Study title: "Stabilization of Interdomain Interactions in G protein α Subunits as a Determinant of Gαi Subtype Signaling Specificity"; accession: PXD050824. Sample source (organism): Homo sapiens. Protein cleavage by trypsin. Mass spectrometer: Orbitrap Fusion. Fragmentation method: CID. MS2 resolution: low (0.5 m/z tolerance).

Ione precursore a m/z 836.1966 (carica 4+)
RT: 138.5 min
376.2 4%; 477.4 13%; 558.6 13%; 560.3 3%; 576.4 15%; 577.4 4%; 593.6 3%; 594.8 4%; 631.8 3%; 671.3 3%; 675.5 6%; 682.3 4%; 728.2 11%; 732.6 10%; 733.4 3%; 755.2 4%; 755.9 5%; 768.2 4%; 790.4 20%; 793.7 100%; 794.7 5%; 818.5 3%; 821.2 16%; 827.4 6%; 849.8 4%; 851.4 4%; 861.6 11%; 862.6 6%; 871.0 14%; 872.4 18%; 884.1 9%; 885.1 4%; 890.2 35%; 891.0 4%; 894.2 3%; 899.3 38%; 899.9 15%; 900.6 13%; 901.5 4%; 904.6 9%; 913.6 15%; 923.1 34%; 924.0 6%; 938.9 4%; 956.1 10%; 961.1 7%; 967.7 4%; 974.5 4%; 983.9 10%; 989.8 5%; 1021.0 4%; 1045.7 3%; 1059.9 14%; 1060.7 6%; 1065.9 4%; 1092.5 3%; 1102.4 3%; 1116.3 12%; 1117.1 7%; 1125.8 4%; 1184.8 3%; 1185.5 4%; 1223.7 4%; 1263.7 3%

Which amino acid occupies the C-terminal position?
Lysine, K.

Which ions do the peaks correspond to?
y1 (376.2), y2 (477.4), y3 (576.4), y4 (675.5), y5 (732.6), y6 (861.6), y7 (974.5), y14^2+ (894.2), y15^2+ (967.7), y18^2+ (1125.8), b5 (821.2), b8 (1092.5), b9 (1223.7), b14^2+ (904.6), b18^2+ (1116.3), b19^2+ (1184.8), b19^3+ (790.4), b21^3+ (871.0), b22^3+ (890.2), b23^3+ (923.1), b24^3+ (956.1), b17^2+ or y17^2+ (1059.9), y5 isotope (733.4), y6 isotope (862.6)

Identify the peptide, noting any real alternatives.
[+229.1629]-DFLSEASIMGQFDHPNVIHLEGVVTK[+229.1629]
P(correct): 99%

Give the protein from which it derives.
Ephrin type-B receptor 2 (EPHB2, P29323), residues 666 to 691.

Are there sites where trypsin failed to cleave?
There are none.